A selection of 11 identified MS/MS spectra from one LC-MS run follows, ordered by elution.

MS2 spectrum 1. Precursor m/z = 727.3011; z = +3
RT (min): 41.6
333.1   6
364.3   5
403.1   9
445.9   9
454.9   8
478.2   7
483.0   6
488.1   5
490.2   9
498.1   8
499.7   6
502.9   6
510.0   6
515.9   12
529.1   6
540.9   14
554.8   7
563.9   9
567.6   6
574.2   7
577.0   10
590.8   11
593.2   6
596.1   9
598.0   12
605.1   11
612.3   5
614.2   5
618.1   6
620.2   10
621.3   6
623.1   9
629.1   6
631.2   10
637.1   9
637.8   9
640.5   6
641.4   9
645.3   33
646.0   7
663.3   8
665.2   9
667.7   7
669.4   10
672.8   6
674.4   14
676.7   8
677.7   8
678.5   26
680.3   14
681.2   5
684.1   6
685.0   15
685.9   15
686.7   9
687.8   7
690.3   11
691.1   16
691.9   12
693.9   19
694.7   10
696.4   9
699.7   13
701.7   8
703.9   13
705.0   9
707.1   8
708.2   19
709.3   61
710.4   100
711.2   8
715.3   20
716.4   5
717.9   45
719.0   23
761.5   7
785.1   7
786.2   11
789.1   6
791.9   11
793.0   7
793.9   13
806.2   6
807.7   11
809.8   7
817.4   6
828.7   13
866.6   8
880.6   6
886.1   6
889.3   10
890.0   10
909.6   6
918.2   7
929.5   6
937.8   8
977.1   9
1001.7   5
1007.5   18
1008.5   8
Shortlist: {"GGGGYGGGGGFGGGGGYGGGGGGYGGGGR": "90%"}
Fragment matches:
  693.9 b(19)++
  680.3 y(8)+
  889.3 b(24)++
  620.2 b(9)+
  665.2 b(18)++
  623.1 y(7)+
  637.1 b(17)++
  403.1 y(5)+
  663.3 y(8)-NH3+
  681.2 y(8)+ 13C

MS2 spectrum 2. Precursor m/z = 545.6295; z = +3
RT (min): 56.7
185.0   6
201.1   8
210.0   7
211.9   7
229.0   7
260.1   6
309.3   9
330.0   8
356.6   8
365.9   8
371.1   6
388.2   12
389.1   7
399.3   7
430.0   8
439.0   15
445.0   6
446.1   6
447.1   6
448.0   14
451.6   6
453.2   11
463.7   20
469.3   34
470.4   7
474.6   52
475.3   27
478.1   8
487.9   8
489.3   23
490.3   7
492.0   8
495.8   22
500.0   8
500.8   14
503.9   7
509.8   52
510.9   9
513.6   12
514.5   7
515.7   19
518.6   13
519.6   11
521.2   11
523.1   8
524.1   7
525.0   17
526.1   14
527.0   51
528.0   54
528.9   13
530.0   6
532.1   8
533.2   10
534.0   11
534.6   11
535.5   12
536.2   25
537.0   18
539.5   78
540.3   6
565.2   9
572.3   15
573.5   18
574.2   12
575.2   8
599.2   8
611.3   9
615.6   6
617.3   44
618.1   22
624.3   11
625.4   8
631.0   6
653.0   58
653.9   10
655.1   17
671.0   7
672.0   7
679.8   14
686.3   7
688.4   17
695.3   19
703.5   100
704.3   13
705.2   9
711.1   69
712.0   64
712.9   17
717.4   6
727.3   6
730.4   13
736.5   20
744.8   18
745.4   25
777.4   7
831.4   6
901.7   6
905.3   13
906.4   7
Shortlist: {"KNESIFGELQTQLK": "99%"}
Fragment matches:
  509.8 b(9)++
  617.3 y(5)+
  489.3 y(4)+
  618.1 y(5)+ 13C
  572.3 b(5)+
  905.3 b(8)+
  730.4 y(6)+
  388.2 y(3)+
  624.3 b(11)++
  453.2 b(8)++
  490.3 y(4)+ 13C
  906.4 b(8)+ 13C
  260.1 y(2)+

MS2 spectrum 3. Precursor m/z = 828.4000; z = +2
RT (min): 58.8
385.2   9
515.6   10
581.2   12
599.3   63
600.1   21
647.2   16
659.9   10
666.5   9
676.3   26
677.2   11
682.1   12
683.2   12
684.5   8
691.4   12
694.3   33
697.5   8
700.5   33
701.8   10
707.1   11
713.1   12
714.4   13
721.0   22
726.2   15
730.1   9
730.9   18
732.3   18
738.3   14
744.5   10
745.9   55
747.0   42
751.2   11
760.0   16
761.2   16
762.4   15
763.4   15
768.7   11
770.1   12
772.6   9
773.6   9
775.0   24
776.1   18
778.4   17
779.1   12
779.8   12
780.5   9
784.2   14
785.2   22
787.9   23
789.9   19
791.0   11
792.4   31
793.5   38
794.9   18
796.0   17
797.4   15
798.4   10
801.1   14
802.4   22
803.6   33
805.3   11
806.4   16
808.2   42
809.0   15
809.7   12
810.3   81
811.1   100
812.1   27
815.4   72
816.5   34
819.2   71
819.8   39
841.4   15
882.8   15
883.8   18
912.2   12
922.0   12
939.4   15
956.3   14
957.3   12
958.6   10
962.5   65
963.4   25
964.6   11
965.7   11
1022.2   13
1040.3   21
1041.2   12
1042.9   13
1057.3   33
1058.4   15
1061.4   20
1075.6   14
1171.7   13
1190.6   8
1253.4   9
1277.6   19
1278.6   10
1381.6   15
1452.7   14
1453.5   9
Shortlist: {"NTYSDLFDTPVQAGK": "99%"}
Fragment matches:
  815.4 y(8)+
  819.2 precursor-H2O++
  962.5 y(9)+
  599.3 y(6)+
  816.5 y(8)+ 13C
  700.5 y(7)+
  694.3 b(6)+
  1057.3 b(9)+
  676.3 b(6)-H2O+
  963.4 y(9)+ 13C
  721.0 y(13)++
  600.1 y(6)+ 13C
  1277.6 y(12)+
  939.4 b(8)-NH3+
  1058.4 b(9)+ 13C
  797.4 y(8)-H2O+
  841.4 b(7)+
  1381.6 b(12)+
  956.3 b(8)+
  1452.7 b(13)+
  1075.6 y(10)+
  581.2 b(5)+
  1278.6 y(12)+ 13C
  1453.5 b(13)+ 13C
  1190.6 y(11)+

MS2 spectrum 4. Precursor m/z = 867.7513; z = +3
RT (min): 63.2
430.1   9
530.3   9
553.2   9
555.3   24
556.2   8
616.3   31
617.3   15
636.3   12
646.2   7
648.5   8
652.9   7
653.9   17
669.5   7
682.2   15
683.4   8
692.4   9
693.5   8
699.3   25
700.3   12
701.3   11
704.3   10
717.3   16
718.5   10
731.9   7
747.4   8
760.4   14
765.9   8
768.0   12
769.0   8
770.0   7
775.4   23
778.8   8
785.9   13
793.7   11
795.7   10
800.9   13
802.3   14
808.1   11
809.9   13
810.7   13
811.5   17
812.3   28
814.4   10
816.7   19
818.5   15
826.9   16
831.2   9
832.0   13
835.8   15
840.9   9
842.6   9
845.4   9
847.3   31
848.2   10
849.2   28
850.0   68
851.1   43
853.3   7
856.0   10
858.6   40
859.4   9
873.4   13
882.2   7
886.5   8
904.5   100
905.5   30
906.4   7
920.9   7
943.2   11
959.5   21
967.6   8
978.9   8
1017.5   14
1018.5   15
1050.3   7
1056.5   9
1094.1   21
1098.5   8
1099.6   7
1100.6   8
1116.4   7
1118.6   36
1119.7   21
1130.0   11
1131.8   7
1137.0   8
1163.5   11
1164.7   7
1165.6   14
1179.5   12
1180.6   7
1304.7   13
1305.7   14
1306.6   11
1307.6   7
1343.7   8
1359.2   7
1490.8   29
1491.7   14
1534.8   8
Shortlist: {"GSGAAAGSSARPPPMPQLDEFPFEGK": "90%"}
Fragment matches:
  699.3 b(10)-H2O+
  1094.1 y(20)++
  816.7 y(14)++
  653.9 y(11)++
  717.3 b(10)+
  873.4 b(11)+
  700.3 b(10)-H2O+ 13C
  768.0 y(13)++
  1130.0 y(21)++
  943.2 y(16)++
  1534.8 y(13)+
  648.5 b(15)++
  652.9 y(17)+++
  646.2 b(9)+
  853.3 y(7)+

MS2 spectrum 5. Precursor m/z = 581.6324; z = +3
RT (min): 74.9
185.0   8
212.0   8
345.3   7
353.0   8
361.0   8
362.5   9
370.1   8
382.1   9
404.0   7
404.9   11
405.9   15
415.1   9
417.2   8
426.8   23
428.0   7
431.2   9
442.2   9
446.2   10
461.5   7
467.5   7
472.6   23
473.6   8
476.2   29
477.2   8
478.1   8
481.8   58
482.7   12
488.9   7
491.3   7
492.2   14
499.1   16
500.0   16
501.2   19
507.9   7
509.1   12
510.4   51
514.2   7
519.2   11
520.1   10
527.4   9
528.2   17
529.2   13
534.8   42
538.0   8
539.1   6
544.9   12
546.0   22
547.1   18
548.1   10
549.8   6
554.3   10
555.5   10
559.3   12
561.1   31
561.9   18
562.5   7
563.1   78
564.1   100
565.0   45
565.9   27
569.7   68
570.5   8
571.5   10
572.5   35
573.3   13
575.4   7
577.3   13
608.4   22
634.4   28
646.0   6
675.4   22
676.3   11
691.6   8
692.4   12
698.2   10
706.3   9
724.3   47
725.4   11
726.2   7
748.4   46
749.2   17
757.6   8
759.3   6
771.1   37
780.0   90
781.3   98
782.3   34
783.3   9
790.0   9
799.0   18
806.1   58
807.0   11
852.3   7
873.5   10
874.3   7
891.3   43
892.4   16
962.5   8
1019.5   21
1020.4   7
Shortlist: {"AITEIFSEAGFTDITK": "99%"}
Fragment matches:
  781.3 y(7)+
  780.0 y(14)++
  481.8 b(9)++
  510.4 b(10)++
  724.3 y(6)+
  748.4 b(14)++
  891.3 b(8)+
  534.8 y(10)++
  782.3 y(7)+ 13C
  476.2 y(4)+
  634.4 b(12)++
  426.8 y(8)++
  608.4 y(11)++
  675.4 b(6)+
  1019.5 b(10)+
  501.2 b(10)-H2O++
  799.0 b(15)++
  528.2 b(5)+
  892.4 b(8)+ 13C
  577.3 y(5)+
  559.3 y(5)-H2O+
  725.4 y(6)+ 13C
  676.3 b(6)+ 13C
  446.2 b(8)++
  415.1 b(4)+
  706.3 y(6)-H2O+
  361.0 y(3)+
  185.0 b(2)+
  477.2 y(4)+ 13C
  962.5 b(9)+
  491.3 y(9)++
  852.3 y(8)+
  1020.4 b(10)+ 13C

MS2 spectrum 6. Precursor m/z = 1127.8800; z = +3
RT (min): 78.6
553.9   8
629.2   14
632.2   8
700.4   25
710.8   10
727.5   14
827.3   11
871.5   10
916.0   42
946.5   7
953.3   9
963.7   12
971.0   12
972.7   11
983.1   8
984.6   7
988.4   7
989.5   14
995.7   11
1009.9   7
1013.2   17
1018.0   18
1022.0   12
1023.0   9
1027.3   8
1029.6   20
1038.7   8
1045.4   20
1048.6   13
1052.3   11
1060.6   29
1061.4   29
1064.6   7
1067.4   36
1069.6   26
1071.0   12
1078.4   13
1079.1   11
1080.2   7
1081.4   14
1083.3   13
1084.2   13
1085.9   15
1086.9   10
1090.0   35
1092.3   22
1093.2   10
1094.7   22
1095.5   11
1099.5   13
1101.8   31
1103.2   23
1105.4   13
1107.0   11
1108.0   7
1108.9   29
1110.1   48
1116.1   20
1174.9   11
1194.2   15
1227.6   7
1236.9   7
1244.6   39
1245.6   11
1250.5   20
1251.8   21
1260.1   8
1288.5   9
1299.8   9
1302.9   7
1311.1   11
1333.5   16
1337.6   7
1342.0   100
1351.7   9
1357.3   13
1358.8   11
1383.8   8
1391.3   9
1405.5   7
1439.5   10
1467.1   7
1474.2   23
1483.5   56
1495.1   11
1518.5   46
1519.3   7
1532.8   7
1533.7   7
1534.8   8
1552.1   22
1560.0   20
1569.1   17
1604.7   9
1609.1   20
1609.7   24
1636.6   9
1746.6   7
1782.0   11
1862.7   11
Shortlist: {"STLDPSVYGDQSSTITEDQIQQNLEDGLTVK": "99%"}
Fragment matches:
  1342.0 y(24)++
  1483.5 y(27)++
  1110.1 y(20)++
  1518.5 b(28)++
  916.0 y(16)++
  1244.6 y(11)+
  1060.6 b(20)-H2O++
  1069.6 b(20)++
  700.4 b(7)+
  1250.5 b(12)+
  1569.1 b(29)++
  1013.2 b(19)++
  972.7 y(17)++
  1311.1 b(24)++
  1782.0 b(17)+
  827.3 b(16)++
  1245.6 y(11)+ 13C
  1391.3 y(25)++
  632.2 y(6)+
  1260.1 y(23)++
  988.4 y(9)+
  1337.6 b(13)+
  1533.7 b(15)-H2O+
  1227.6 y(11)-NH3+

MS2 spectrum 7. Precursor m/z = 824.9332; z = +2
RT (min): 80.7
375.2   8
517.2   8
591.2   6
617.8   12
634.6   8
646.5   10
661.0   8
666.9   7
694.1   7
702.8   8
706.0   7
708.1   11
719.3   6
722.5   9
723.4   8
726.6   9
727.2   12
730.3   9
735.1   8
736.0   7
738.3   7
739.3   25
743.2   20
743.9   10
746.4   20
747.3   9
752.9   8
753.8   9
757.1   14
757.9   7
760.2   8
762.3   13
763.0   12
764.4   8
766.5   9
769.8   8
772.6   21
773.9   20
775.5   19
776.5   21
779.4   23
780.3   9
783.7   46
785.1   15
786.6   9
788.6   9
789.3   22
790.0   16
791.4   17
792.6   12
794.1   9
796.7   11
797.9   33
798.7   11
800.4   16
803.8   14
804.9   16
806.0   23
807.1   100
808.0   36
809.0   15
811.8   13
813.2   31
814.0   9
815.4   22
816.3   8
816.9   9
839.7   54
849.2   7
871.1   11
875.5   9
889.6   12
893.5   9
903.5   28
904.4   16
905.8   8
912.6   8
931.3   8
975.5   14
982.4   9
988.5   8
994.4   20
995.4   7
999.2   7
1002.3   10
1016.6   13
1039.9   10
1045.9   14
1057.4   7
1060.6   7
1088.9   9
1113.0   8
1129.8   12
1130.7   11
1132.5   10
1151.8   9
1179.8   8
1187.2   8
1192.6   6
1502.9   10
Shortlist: {"LMFQLIEQEAADLK": "90%"}
Fragment matches:
  903.5 y(8)+
  746.4 b(6)+
  904.4 y(8)+ 13C
  1016.6 y(9)+
  1132.5 b(9)+
  1502.9 b(13)+
  875.5 b(7)+
  747.3 b(6)+ 13C
  702.8 y(12)++
  517.2 y(5)+
  375.2 y(3)+

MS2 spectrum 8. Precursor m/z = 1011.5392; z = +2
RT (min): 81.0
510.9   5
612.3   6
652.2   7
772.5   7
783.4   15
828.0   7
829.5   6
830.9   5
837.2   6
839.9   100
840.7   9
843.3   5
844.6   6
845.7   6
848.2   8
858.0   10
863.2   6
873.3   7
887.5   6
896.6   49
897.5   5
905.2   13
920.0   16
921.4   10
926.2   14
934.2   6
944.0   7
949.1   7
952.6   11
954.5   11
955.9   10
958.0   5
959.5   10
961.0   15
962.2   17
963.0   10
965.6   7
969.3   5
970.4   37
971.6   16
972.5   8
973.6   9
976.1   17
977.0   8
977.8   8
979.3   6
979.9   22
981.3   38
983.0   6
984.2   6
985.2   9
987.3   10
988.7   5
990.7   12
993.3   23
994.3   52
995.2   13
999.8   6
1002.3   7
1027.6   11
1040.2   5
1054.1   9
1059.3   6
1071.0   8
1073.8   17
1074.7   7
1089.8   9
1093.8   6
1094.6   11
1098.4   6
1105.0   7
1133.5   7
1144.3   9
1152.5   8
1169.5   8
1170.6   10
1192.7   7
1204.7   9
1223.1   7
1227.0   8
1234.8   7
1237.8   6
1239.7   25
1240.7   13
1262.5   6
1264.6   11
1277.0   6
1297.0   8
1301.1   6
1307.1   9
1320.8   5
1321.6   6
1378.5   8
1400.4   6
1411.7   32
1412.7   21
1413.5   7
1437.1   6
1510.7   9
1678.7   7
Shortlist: {"TELPAVGDPDGVIGELQALK": "99%"}
Fragment matches:
  839.9 y(17)++
  896.6 y(18)++
  970.4 y(9)+
  1411.7 y(14)+
  1239.7 y(12)+
  1412.7 y(14)+ 13C
  783.4 b(8)+
  961.0 y(19)++
  1240.7 y(12)+ 13C
  1027.6 y(10)+
  1264.6 b(13)+
  1510.7 y(15)+
  1133.5 b(12)-H2O+
  1678.7 y(17)+
  1321.6 b(14)+

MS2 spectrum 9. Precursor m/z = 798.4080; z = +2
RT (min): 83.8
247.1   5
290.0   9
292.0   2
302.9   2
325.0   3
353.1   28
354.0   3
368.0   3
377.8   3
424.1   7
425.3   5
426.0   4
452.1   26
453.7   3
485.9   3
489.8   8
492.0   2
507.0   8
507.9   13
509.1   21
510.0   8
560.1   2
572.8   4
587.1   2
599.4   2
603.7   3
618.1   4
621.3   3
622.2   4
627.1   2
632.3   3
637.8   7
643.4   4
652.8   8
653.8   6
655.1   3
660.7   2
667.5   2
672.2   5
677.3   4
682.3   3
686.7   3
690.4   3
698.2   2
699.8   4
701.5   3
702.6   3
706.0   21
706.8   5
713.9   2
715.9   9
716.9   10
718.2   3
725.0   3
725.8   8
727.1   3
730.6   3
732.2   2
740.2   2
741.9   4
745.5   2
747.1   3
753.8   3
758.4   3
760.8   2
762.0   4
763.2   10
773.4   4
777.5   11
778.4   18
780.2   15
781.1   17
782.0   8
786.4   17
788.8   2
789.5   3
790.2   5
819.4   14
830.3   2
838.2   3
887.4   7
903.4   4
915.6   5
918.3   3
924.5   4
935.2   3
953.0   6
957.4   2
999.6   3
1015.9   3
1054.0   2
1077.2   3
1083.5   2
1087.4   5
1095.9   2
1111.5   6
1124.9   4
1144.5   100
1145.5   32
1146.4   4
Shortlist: {"[Gln->pyro-Glu]-QIQVPEVFYYAQK": "99%"}
Fragment matches:
  1144.5 y(9)+
  1145.5 y(9)+ 13C
  353.1 b(3)+
  452.1 b(4)+
  509.1 y(4)+
  819.4 y(6)+
  777.5 b(7)+
  510.0 y(4)+ 13C
  672.2 y(5)+
  924.5 b(8)+
  354.0 b(3)+ 13C
  325.0 a(3)+

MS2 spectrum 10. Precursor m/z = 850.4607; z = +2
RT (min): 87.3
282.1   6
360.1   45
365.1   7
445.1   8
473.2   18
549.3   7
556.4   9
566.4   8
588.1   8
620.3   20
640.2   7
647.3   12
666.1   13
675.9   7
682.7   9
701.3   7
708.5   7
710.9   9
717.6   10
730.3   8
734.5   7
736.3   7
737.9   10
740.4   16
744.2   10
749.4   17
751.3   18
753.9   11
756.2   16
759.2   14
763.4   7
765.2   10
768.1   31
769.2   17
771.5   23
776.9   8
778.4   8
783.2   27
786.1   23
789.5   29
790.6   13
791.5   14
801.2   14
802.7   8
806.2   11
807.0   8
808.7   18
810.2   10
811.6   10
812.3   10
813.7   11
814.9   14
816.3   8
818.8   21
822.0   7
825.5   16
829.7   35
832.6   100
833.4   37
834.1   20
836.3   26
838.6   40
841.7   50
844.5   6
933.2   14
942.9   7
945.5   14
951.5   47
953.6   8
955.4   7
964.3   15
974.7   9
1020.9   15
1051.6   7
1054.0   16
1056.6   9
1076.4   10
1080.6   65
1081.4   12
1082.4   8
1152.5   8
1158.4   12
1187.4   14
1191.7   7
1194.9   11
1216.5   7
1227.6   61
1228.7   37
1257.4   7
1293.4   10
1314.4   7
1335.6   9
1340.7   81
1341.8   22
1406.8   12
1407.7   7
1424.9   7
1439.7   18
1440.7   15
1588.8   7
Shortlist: {"M[Oxidation]LVLFETPAGFALFK": "99%"}
Fragment matches:
  1340.7 y(12)+
  1080.6 y(10)+
  1227.6 y(11)+
  841.7 precursor-H2O++
  951.5 y(9)+
  360.1 b(3)+
  1228.7 y(11)+ 13C
  768.1 y(14)-H2O++
  1341.8 y(12)+ 13C
  620.3 b(5)+
  1439.7 y(13)+
  473.2 b(4)+
  749.4 b(6)+
  1440.7 y(13)+ 13C
  1406.8 b(13)+
  1081.4 y(10)+ 13C
  445.1 a(4)+
  776.9 y(14)++
  736.3 y(7)-NH3+
  1407.7 b(13)+ 13C

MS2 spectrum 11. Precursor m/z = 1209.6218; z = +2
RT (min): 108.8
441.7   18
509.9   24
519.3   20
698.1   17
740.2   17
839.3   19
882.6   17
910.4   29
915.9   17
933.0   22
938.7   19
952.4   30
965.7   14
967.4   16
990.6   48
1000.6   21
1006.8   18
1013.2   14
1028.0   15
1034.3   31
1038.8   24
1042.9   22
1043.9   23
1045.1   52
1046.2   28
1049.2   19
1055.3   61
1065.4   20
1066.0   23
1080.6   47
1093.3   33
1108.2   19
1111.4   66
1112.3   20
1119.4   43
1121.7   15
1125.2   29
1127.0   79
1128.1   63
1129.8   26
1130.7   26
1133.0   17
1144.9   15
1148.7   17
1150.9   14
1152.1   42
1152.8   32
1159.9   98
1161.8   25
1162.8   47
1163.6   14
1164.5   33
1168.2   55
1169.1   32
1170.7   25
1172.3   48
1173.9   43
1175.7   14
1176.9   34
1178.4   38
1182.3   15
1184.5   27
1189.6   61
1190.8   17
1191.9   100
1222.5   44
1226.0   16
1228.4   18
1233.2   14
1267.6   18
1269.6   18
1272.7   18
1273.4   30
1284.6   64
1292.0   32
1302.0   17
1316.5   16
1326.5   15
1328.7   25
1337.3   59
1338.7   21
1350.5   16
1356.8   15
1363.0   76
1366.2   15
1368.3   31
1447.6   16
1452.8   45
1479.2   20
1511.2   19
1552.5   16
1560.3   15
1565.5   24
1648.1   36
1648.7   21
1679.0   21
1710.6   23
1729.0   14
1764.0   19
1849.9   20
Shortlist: {"DLLDISPVLTEAAGAIVDDSFTR": "90%"}
Fragment matches:
  1080.6 y(10)+
  1452.8 y(14)+
  1222.5 y(12)+
  1152.1 y(22)++ or y(11)+
  952.4 y(8)+
  1679.0 b(17)+
  1338.7 b(13)+
  839.3 y(7)+
  938.7 a(9)+
  1267.6 b(12)+
  740.2 y(6)+

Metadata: Cleavage enzyme: trypsin. The fragments were produced by CID. Fragment tolerance: 0.5 m/z.